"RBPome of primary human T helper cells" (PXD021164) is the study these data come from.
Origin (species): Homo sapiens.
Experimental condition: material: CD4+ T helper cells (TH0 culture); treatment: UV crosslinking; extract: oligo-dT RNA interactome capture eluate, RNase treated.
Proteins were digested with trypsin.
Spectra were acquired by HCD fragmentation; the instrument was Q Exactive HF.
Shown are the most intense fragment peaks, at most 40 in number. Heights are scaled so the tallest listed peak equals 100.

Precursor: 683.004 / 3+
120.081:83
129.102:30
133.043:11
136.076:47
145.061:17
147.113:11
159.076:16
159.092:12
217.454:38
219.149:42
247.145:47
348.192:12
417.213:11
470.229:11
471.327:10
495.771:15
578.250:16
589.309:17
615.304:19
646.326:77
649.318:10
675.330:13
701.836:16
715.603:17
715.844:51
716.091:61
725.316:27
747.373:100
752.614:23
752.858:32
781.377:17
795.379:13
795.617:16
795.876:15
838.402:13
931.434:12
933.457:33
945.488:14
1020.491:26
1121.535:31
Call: [+57.0215]-RGFC[+57.0215]FITYTDEEPVKK
Assignment confidence: very low, 30%
Next best: none in contention
Neutral mass: 2045.990 Da
Fragment matches: F immonium (120.081) | Y immonium (136.076) | y1-H2O (129.102) | b5 (725.316) | b4 (578.250) | y8 (945.488) | b6 (838.402) | y1 (147.113) | C(cam) immonium (133.043) | b7²⁺ (470.229) | y4 (471.327)